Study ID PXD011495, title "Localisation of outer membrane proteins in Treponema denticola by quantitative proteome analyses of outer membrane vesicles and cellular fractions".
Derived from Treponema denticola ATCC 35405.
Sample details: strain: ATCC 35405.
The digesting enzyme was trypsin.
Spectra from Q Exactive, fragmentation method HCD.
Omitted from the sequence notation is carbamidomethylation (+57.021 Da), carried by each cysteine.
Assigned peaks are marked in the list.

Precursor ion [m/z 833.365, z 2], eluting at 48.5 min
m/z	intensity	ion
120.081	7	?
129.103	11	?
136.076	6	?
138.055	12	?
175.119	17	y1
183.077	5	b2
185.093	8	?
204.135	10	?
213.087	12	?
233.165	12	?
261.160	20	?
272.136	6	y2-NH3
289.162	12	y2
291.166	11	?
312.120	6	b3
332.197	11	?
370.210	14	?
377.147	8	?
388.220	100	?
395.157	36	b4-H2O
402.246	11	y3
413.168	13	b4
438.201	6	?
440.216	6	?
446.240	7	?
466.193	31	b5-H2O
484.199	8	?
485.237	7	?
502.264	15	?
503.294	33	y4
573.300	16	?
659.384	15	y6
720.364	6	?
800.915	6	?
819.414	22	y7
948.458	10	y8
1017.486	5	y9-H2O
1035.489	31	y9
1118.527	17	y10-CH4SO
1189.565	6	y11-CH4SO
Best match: (pyro)-QAETAM(ox)SECGVTLNR 0.99
Mods: cyclisation to pyroglutamate on the N-terminus and oxidation on M6; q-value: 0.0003; Protein match: Serine hydroxymethyltransferase (glyA, Q73JA7); Position in protein: 393-407